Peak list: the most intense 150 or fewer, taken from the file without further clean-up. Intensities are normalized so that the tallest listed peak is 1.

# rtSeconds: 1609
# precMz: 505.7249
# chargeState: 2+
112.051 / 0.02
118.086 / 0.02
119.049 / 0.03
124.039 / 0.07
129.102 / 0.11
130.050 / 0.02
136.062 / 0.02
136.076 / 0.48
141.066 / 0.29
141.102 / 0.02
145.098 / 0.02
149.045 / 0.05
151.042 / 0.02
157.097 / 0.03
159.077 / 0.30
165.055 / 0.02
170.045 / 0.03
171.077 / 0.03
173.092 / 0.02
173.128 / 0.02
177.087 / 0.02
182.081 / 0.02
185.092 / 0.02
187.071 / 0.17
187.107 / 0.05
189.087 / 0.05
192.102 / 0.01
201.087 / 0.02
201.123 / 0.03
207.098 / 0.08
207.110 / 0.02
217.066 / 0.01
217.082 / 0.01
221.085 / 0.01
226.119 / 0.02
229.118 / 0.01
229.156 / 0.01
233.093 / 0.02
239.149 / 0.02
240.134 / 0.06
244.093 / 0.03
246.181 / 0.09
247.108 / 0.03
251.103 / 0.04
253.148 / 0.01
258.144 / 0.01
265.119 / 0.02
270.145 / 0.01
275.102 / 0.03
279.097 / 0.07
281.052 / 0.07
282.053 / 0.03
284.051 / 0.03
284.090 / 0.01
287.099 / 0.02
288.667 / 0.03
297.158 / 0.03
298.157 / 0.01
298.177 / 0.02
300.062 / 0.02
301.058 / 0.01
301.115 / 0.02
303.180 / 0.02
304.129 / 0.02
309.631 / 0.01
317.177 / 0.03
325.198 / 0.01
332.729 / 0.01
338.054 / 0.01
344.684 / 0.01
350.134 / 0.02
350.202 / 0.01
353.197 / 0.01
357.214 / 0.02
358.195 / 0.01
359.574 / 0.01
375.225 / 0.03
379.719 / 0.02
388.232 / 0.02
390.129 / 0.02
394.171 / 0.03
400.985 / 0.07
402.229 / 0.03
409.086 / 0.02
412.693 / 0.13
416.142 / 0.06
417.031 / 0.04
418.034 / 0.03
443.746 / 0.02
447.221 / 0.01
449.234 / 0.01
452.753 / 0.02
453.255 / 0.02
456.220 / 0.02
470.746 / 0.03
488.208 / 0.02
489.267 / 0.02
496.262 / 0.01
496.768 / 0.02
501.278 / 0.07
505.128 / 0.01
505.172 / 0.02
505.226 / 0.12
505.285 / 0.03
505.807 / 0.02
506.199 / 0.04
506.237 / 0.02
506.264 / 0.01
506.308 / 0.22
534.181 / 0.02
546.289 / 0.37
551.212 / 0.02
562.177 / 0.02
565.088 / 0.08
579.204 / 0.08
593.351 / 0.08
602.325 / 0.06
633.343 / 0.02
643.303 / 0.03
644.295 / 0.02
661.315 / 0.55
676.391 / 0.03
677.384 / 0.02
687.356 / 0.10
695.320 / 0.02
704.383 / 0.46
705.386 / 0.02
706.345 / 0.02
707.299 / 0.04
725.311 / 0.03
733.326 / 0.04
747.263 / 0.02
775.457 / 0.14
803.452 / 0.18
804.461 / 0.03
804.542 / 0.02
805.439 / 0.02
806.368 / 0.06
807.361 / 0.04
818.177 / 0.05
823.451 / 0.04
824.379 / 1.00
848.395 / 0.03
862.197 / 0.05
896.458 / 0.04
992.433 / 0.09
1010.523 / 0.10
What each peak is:
- y7, 824.379
- y6, 661.315
- immonium Y, 136.076
- y5, 546.289
- a2, 159.077
- b2, 187.071
- y7(2+), 412.693
- y2, 246.181
- internal YD, 279.097
- internal EK-18, 240.134
- y7-18, 806.368
- internal DGNE, 416.142
- internal YD-28, 251.103
- y3, 375.225
- y6-18, 643.303
- internal NE, 244.093
- y1, 118.086
- y6-17, 644.295
- b3, 350.134
- internal DGN, 287.099
- y3-18, 357.214
- y4, 489.267
- b7-18, 747.263
- internal GNE, 301.115
- internal EK, 258.144
- y3-17, 358.195
- y2-17, 229.156
Rank 1: GEYDGNEKV
Match confidence: 99%
PTMs: none
Monoisotopic mass: 1009.4353 Da
Precursor mass error: -0.0 ppm
Share of listed intensity explained: 44%
From protein: Mesoderm induction early response protein 3 (MIER3, Q7Z3K6)
Species: Homo sapiens
Measured neutral mass: 1009.435 Da
Order not fixed by the main ion series: G1-E2

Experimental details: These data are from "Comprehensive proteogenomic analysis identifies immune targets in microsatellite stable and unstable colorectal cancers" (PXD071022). This sample is of Homo sapiens origin. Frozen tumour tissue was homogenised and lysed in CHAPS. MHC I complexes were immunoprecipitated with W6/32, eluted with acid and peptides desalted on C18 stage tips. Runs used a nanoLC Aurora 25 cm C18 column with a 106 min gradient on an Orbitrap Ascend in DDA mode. Sample conditions: material: primary tumor tissue (large intestine); clinical group: mucinous adenocarcinoma; extract: HLA class I peptides (W6/32 immunoprecipitation). Protease digestion: not performed. Mass spectrometer: Orbitrap Ascend.